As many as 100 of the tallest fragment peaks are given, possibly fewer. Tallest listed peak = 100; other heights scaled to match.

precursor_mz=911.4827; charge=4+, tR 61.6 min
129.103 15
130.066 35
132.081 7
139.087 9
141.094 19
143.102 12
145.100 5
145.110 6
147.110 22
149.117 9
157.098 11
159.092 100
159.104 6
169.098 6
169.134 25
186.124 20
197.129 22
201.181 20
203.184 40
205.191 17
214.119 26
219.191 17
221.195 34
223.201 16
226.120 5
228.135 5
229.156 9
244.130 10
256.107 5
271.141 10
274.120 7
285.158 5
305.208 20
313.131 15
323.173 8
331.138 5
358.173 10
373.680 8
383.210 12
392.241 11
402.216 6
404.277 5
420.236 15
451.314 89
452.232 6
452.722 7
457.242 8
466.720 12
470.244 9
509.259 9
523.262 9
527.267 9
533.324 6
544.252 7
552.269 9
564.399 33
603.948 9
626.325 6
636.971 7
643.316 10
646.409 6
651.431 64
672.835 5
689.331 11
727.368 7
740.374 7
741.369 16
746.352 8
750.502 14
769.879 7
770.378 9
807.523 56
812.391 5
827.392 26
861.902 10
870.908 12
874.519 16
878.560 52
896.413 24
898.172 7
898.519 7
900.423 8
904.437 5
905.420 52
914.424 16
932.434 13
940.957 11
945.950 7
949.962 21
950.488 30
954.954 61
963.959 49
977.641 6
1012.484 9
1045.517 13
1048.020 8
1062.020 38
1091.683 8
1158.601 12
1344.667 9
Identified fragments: 451.31 y1 +K(itraq8), 564.40 y2 +L, 651.43 y3 +S, 750.50 y4 +V, 807.52 y5 +G, 878.56 y6 +A, 977.64 y7 +V, 1091.68 y8 +N, 392.24 b1 +(itraq8)-S, 552.27 b2 +C(cam), 689.33 b3 +H, 746.35 b4 +G, 373.68 b4^2, 932.43 b5 +W, 466.72 b5^2, 1045.52 b6 +I, 523.26 b6^2, 1158.60 b7 +L, 1344.67 b9 +GE, 672.84 b9^2, 741.37 b10^2 +H, 769.88 b11^2 +G, 827.39 b12^2 +D, 870.91 b13^2 +S, 914.42 b14^2 +S, 963.96 b15^2 +V, 1012.48 b16^2 +P, 1062.02 b17^2 +V, 770.38 b18^3 +W, 861.90 b13-H2O^2, 905.42 b14-H2O^2, 954.95 b15-H2O^2, 904.44 a5, 129.10 internal GV-CO, 157.10 internal GV, 169.13 internal VP-CO, 186.12 internal VN-CO, 197.13 internal VP, 214.12 internal VN, 226.12 internal SGV-H2O, 228.14 internal VAG, 244.13 internal SGV, 256.11 internal WS-H2O, 271.14 internal GVN, 274.12 internal WS, 285.16 internal NVA, 313.13 internal WSG-H2O, 331.14 internal WSG, 358.17 internal SGVN, 383.21 internal PVW, 626.33 internal PVWSGV, 159.09 immonium W
Putative IDs:
1. (itraq8)-SC(cam)HGWILGEHGDSSVPVWSGVNVAGVSLK(itraq8) (0.99)
Molecular formula: C148[13C]14H252N44[15N]2O47S | Monoisotopic mass: 3641.8874 Da | Error: +3.9 ppm | Peptide ends: one end was not made by the enzyme | Order taken from the database: G8-E9, S19-V21

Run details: The sample was prepared from Sus scrofa domesticus. Experimental condition: run type: fraction series; strain: Duroc x Landrace x Large White crossbred; material: longissimus dorsi skeletal muscle; multiplexed diets: control (1.31% lysine), lysine deficiency (0.83% lysine), lysine rescue, pooled reference; fraction: 10. Protein digestion was performed with trypsin. Instrument: Orbitrap Fusion (fragmentation by HCD).